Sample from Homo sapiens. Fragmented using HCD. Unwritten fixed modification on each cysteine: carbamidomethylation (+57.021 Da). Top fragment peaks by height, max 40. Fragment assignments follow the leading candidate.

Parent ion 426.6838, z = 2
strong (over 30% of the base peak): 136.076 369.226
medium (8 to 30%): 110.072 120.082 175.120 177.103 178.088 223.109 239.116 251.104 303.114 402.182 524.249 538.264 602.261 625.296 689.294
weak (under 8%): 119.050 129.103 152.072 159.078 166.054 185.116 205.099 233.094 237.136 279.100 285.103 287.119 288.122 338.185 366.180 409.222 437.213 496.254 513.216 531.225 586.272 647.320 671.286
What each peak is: 166.054 = y1 +M(ox); 303.114 = y2 +H; 402.182 = y3 +V; 531.225 = y4 +E; 602.261 = y5 +A; 689.294 = y6 +S; 251.104 = b2 +YS; 239.116 = y2-64; 285.103 = y2-18; 338.185 = y3-64; 513.216 = y4-18; 538.264 = y5-64; 625.296 = y6-64; 671.286 = y6-18; 233.094 = b2-18; 223.109 = a2; 159.078 = int. SA; 237.136 = int. VH; 288.122 = int. SAE; 366.180 = int. EVH; 437.213 = int. AEVH; 110.072 = imm(H); 136.076 = imm(Y)
ID: YSAEVHM(ox) (firm, 99%)
PTMs: oxidation on M7
Error: +5.5 ppm
Cleavages seen: 6 of 6
Protein match: Cathepsin O (CTSO, P43234)
Taxon: Homo sapiens
Precursor neutral mass: 851.353 Da
Residues whose order the peaks leave open: none